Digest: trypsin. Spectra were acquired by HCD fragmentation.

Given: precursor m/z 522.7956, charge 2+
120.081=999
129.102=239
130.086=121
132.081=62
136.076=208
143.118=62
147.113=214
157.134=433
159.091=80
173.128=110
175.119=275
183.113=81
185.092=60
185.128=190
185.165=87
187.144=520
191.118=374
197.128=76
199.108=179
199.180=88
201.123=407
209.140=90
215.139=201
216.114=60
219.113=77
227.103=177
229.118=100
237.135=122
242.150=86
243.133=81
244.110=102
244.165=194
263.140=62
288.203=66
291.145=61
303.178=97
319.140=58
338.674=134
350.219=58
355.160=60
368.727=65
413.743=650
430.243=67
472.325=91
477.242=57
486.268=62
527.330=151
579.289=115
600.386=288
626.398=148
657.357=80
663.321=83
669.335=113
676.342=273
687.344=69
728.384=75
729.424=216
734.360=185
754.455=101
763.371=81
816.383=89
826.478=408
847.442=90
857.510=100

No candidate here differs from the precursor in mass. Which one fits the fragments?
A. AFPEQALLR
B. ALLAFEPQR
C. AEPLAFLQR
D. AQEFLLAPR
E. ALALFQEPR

Answer: A, AFPEQALLR. Matched b and y ions by option: 8 for A, 5 for B, 2 for C, 1 for D and 4 for E.

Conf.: 99%
Identified fragments: immonium F = 120.081; y1 = 175.119; a2 = 191.118; b2 = 219.113; y2 = 288.203; internal PEQ = 355.160; y7(2+) = 413.743; y4 = 472.325; y5 = 600.386; y6 = 729.424; y7 = 826.478